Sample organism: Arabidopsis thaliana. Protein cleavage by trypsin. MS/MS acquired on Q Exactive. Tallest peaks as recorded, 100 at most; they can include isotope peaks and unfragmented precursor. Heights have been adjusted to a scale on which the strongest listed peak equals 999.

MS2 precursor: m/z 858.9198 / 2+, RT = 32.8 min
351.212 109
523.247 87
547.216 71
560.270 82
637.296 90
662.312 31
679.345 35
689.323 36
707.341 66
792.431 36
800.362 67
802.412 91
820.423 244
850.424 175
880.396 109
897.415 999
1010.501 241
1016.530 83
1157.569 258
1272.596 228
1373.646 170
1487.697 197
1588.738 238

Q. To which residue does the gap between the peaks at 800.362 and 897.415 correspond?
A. Gap 97.053: proline (P), residue mass 97.053.

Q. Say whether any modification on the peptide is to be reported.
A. None.

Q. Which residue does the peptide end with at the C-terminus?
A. Lysine [K].

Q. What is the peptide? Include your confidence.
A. KTNTDFLPYNGDGFK
Reliability: high, 99%

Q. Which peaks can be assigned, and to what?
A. [(897.415, "y8"), (1157.569, "y10"), (820.423, "b7"), (1010.501, "y9"), (1588.738, "y14"), (1272.596, "y11"), (1487.697, "y13"), (1373.646, "y12"), (880.396, "y8-NH3"), (802.412, "b7-H2O"), (637.296, "y6"), (560.270, "b5"), (547.216, "internal PYNGD"), (800.362, "y7"), (707.341, "b6"), (792.431, "a7"), (689.323, "b6-H2O"), (679.345, "a6")]

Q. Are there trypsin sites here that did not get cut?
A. Missed cleavages: 1; C-terminal to K1.

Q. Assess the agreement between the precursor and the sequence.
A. That is an error of +5.6 ppm, since the calculated m/z is 858.9150.